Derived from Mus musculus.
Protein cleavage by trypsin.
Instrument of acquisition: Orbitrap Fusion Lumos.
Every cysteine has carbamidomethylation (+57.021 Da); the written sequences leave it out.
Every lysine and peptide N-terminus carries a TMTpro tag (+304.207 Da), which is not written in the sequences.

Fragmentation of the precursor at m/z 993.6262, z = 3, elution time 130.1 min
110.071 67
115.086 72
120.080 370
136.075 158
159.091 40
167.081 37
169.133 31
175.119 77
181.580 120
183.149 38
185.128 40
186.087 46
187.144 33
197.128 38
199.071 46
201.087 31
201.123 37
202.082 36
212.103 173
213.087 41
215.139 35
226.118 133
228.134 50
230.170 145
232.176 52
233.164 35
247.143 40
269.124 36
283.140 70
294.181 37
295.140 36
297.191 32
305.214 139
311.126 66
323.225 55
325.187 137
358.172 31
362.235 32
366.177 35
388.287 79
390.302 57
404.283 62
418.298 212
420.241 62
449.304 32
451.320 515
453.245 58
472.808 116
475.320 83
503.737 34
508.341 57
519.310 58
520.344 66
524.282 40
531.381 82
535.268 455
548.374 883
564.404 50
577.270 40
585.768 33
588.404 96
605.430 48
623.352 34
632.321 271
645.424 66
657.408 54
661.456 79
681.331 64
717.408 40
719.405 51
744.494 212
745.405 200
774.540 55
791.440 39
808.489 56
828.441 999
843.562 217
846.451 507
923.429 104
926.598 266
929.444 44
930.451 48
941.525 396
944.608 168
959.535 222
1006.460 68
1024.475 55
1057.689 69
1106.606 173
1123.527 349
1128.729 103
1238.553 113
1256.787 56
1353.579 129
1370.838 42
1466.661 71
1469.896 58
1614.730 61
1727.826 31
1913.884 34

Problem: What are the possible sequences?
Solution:
* LLGRVTIAQGGVLPNIQAVLLPK (confident, 99%)

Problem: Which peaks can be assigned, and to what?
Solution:
- 548.374: y2
- 451.320: y1
- 926.598: b6-H2O
- 843.562: b5
- 744.494: b4
- 418.298: b1
- 944.608: b6
- 305.214: cleaved tag
- 325.187: int. LPN
- 472.808: b6(2+)
- 1128.729: b8
- 588.404: b3
- 531.381: b2
- 661.456: y3
- 1057.689: b7
- 520.344: b7-H2O(2+)
- 1469.896: b12
- 390.302: a1
- 1256.787: b9
- 774.540: y4
- 657.408: b10(2+)
- 1370.838: b11

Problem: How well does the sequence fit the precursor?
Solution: Referenced to the computed m/z of 993.6295, the error is -3.3 ppm.